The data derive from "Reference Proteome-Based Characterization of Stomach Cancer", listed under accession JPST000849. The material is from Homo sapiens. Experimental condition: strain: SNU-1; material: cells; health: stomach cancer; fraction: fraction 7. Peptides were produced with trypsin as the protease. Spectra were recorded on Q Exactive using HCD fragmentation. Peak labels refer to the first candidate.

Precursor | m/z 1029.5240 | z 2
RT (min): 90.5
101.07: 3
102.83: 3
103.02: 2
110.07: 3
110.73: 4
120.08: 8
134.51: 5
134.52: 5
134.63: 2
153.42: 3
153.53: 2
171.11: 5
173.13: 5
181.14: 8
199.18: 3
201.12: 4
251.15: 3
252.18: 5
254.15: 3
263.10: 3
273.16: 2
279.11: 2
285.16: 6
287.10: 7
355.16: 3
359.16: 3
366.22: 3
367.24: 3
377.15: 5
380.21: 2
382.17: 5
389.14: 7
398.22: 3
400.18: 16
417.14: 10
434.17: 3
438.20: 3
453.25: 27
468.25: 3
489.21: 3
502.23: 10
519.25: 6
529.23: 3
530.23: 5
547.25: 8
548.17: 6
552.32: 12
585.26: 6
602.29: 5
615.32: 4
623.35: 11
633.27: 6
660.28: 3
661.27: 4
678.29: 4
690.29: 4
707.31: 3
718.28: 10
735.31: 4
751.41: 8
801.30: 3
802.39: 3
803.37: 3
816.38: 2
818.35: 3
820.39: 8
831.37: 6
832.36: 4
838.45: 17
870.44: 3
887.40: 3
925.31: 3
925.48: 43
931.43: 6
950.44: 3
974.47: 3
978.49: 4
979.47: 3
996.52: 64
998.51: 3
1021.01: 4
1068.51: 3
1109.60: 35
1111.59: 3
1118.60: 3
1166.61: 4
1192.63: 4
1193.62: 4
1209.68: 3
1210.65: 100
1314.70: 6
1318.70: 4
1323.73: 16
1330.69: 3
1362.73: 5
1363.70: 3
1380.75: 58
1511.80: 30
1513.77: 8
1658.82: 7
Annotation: 181.14 [y(1)], 252.18 [y(2)], 366.22 [y(3)], 453.25 [y(4)], 552.32 [y(5)], 623.35 [y(6)], 751.41 [y(7)], 838.45 [y(8)], 925.48 [y(9)], 996.52 [y(10)], 1109.60 [y(11)], 1210.65 [y(12)], 1323.73 [y(13)], 1380.75 [y(14)], 1511.80 [y(15)], 171.11 [b(2)], 285.16 [b(3)], 400.18 [b(4)], 547.25 [b(5)], 678.29 [b(6)], 735.31 [b(7)], 1192.63 [y(12)-H2O], 1193.62 [y(12)-NH3], 1362.73 [y(14)-H2O], 382.17 [b(4)-H2O], 529.23 [b(5)-H2O], 530.23 [b(5)-NH3], 660.28 [b(6)-H2O], 661.27 [b(6)-NH3], 718.28 [b(7)-NH3], 831.37 [b(8)-NH3], 931.43 [b(9)-H2O], 519.25 [a(5)], 707.31 [a(7)], 1021.01 [precursor-NH3++], 263.10 [DF internal], 279.11 [FM internal], 287.10 [GND internal], 377.15 [NDF internal], 434.17 [GNDF internal], 101.07 [immonium Q], 120.08 [immonium F]
Candidate peptides: {"LGNDFMGITLASSQAVSNAR(+6.02)": 0.99}
PTMs: a heavy SILAC label on R20
Chemical formula: C80[13C]6H142N26O30S
Matched intensity: 72%
Bonds covered: 18 of 19
From protein: Glyoxalase domain-containing protein 4 (GLOD4, Q9HC38)
Protein's organism: Homo sapiens
Observed mass: 2057.033 Da